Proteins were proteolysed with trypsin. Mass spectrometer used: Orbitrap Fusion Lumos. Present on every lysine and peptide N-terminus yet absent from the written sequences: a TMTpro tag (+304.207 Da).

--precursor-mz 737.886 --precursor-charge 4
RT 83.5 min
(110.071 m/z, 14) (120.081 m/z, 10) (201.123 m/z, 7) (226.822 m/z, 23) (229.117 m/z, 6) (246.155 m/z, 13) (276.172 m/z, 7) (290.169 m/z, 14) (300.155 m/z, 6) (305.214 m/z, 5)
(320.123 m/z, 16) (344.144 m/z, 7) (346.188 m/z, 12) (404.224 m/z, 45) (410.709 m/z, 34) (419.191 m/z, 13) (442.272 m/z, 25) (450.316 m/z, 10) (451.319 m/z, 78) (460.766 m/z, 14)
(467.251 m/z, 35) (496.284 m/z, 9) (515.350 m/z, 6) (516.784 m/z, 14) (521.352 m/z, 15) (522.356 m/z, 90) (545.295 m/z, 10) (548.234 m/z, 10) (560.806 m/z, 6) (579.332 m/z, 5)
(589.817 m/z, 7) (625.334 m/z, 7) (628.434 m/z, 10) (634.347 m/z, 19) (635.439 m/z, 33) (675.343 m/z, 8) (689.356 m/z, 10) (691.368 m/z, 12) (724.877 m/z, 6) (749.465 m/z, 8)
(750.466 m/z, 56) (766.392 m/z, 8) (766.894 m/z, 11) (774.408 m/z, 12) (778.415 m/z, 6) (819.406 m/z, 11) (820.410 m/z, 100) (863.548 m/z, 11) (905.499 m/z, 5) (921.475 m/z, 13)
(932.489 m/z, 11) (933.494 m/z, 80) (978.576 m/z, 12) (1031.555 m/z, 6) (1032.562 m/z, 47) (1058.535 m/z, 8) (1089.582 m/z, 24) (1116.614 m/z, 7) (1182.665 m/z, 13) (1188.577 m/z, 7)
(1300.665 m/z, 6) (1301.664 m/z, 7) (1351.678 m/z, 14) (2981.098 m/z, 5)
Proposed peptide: HHLDLAEGAEATVIEHFVSLNDAR (prob. 99%)
Chemical formula: C123[13C]7H203N35[15N]2O41
Monoisotopic mass: 2947.5113 Da
Intensity explained: 26%
Precursor neutral mass: 2947.515 Da
Identified fragments: 110.07 (immonium H); 120.08 (immonium F); 246.16 (y2+); 290.17 (b2++); 300.16 (internal DLA); 305.21 (intact tag); 404.22 (b4++); 442.27 (b1+); 460.77 (b5++); 467.25 (y12+++); 496.28 (b6++); 560.81 (b7++); 579.33 (b2+); 675.34 (y6+); 689.36 (b10++); 691.37 (y12-H2O++); 724.88 (b11++); 766.39 (b12-H2O++); 766.89 (b12-H2O++ iso1); 774.41 (y7+); 921.48 (y8+); 1058.54 (y9+); 1300.67 (y11+); 1301.66 (y11+ iso1)